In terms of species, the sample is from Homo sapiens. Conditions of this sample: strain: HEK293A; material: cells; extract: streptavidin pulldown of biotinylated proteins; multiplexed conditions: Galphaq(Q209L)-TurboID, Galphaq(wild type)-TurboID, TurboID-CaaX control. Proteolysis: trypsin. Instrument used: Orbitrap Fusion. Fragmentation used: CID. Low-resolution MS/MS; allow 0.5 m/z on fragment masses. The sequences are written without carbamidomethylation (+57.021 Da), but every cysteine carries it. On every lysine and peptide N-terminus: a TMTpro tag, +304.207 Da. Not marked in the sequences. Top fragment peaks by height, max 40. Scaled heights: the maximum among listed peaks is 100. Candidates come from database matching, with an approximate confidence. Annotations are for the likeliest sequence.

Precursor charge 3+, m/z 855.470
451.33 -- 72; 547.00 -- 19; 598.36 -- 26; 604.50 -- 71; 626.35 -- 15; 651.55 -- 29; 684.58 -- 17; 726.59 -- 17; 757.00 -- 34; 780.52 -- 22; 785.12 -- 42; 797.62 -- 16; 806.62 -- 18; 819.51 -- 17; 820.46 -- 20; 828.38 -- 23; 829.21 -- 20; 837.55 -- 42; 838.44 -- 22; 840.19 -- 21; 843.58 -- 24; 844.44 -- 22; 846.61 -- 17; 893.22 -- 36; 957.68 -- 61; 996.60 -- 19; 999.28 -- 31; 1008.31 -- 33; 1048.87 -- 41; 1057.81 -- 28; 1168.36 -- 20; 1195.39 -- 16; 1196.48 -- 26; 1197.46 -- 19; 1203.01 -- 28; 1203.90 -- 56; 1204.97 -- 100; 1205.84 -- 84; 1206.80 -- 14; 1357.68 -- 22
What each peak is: 451.33 [y1] | 547.00 [b4²⁺ or y7-H2O²⁺] | 604.50 [b5²⁺] | 651.55 [y3] | 684.58 [b6²⁺] | 780.52 [y4] | 785.12 [b8²⁺] | 819.51 [b9-H2O²⁺] | 828.38 [b9²⁺] | 893.22 [b10²⁺] | 957.68 [b11²⁺] | 996.60 [y6] | 999.28 [b12-H2O²⁺] | 1008.31 [b12²⁺] | 1048.87 [b13-H2O²⁺] | 1057.81 [b13²⁺] | 1357.68 [y9]
Candidate: KIIEDCSNSEETVK
How sure: very strong, 99%
Theoretical neutral mass: 2563.3985 Da; Bonds covered: 8 of 13; Species: Homo sapiens; Measured neutral mass: 2563.388 Da